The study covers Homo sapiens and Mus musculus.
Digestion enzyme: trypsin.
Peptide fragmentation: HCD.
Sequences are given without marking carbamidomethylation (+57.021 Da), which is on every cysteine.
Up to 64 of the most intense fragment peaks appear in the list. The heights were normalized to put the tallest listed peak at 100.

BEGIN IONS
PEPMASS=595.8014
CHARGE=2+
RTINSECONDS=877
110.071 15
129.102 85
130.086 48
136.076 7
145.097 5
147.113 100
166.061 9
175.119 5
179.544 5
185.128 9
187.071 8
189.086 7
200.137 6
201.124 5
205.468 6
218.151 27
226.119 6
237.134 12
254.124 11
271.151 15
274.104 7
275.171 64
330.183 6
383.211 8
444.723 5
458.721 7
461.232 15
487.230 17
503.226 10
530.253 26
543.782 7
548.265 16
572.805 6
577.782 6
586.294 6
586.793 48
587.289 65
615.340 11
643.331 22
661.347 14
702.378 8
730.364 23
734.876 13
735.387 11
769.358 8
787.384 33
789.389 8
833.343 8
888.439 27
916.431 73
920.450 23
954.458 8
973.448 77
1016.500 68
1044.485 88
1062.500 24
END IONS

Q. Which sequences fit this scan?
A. NRMQLSGEGAK (99%)

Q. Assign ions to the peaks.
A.
147.113	y1
218.151	y2
275.171	y3
461.232	y5
548.265	y6
661.347	y7
920.450	y9
271.151	b2
530.253	b4
643.331	b5
730.364	b6
787.384	b7
916.431	b8
458.721	b8^2
973.448	b9
487.230	b9^2
1044.485	b10
129.102	y1-18
130.086	y1-17
200.137	y2-18
201.124	y2-17
254.124	b2-17
615.340	a5
888.439	a8
586.793	parent-18^2
587.289	parent-17^2
187.071	internal GE
274.104	internal SGE

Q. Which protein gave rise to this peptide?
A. Mitochondrial 2-oxoglutarate/malate carrier protein (SLC25A11, Q02978, Homo sapiens), residues 47 to 57 (not unique: other genes encoding it, 1).

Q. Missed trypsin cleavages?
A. The missed-cleavage count is 1, with no cut after R2.